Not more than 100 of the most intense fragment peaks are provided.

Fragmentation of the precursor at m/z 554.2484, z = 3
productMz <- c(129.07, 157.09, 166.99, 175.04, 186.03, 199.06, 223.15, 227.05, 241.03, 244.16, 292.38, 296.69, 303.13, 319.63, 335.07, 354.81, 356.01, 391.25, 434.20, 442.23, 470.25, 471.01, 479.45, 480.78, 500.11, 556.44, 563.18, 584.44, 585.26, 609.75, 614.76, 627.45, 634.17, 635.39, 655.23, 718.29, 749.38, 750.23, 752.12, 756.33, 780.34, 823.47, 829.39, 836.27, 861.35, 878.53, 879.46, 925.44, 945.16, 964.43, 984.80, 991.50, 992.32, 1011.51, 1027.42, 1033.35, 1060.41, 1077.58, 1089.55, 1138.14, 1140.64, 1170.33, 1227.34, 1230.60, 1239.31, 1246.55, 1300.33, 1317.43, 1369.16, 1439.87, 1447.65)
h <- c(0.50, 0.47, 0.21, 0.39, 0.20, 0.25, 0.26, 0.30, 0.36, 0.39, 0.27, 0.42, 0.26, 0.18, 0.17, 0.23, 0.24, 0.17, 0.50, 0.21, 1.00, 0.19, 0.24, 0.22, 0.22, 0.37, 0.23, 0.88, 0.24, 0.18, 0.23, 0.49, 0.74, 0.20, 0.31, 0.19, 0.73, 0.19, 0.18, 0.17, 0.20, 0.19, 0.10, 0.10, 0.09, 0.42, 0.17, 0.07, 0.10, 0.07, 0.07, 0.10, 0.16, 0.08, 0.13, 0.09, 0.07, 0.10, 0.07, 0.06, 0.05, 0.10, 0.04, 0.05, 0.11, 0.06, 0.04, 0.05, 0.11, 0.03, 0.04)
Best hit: RSPENAQEDAEMQR 99%
Elemental formula: C64H105N23O27S
Backbone bonds with an ion: 11 of 13
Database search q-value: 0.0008
Protein: Uncharacterized protein isoform X1 (hhla2a.1, A0A8M2BJW7)
Protein's organism: Danio rerio
Order not shown by the fragments: R1-S2, P3-E4
Peak assignments: a1 at 129.07; y1-H2O at 157.09; y1 at 175.04; b2-NH3 at 227.05; b2 at 244.16; y2 at 303.13; y3 at 434.20; a4 at 442.23; b4 at 470.25; y4 at 563.18; b5 at 584.44; b5+i at 585.26; b11²⁺ at 614.76; y5 at 634.17; b6 at 655.23; y6 at 749.38; y6+i at 750.23; y7-NH3 at 861.35; y7 at 878.53; y7+i at 879.46; b9 at 1027.42; y9-NH3 at 1060.41; y9 at 1077.58; b11 at 1227.34

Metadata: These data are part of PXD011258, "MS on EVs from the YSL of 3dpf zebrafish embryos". Sample organism: Danio rerio. enzyme=trypsin. MS2 spectra: HCD, acquired on LTQ Orbitrap. Fragment masses are of low resolution, good to about 0.5 m/z.